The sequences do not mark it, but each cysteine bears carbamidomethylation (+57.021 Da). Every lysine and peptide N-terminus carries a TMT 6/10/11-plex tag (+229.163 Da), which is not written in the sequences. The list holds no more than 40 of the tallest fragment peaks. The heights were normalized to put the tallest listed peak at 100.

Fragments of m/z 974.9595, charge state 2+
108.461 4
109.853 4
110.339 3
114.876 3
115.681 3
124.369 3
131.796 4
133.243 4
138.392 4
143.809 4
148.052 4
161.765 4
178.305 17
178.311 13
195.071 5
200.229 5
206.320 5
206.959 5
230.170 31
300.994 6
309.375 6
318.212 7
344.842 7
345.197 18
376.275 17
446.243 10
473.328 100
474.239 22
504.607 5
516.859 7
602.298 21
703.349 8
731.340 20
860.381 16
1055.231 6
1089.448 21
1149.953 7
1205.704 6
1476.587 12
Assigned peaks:
376.275 y1 +K
473.328 y2 +P
345.197 b1 +D
474.239 b2 +E
602.298 b3 +Q
731.340 b4 +E
860.381 b5 +E
1089.448 b8 +GGD
1476.587 b13
446.243 a2
703.349 a4
230.170 whole tag
Rank 1: DEQEEGGDGASGDPK (99%)
Modifications: only the fixed ones | Molecular formula: C73[13C]8H127N19[15N]2O34 | Bond coverage: 8 of 14 | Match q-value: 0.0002 | Protein match: 28 kDa heat- and acid-stable phosphoprotein (Pdap1, Q3UHX2) | Residues: 38-52 | Precursor neutral mass: 1947.904 Da | Residues whose order the peaks leave open: G6-D8, G9-D13

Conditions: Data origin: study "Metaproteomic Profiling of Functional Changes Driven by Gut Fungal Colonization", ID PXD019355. Species sampled: Mus musculus. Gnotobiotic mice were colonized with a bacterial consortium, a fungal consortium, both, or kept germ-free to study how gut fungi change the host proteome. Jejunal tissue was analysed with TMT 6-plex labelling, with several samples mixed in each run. Sample details: material: jejunal tissue. Enzyme used for proteolysis: trypsin. Fragmentation: HCD; instrument: Orbitrap Fusion Lumos.